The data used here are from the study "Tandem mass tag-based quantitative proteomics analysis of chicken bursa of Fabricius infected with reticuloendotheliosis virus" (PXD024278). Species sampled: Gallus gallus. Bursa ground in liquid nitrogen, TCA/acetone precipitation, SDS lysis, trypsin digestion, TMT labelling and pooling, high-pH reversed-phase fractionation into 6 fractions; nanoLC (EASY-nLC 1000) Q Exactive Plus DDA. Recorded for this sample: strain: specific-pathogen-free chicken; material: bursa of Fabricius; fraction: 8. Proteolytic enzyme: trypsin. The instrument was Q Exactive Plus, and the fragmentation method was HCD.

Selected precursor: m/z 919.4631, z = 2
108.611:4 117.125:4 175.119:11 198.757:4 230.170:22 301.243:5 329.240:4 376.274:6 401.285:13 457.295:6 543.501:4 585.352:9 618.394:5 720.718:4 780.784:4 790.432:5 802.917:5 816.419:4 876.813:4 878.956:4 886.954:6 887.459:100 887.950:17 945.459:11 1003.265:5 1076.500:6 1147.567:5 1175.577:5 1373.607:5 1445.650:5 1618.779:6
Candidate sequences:
1. [+229.1629]-VQQAC[+57.0215]EMVM[+15.9949]DILR 95%
Molecular formula: C73[13C]4H133N20[15N]O24S3; Calculated monoisotopic mass: 1836.9099 Da; Mass error: +0.9 ppm; Share of listed intensity explained: 67%; Cleavages seen: 9 of 12; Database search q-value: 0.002; From protein: Far upstream element-binding protein 2 (KHSRP, Q8UVD9); Location: 355-367; Taxon: Gallus gallus; Precursor neutral mass: 1836.912 Da; Residues the ladder does not order: A4-C5, M9-D10
Peak assignments: 887.46 -> prec-CH4SO++, 230.17 -> cleaved tag, 401.29 -> y3, 175.12 -> y1, 945.46 -> b6, 585.35 -> b3, 1076.50 -> b7, 457.30 -> b2, 301.24 -> a1, 1175.58 -> b8, 1147.57 -> a8, 329.24 -> b1, 816.42 -> b5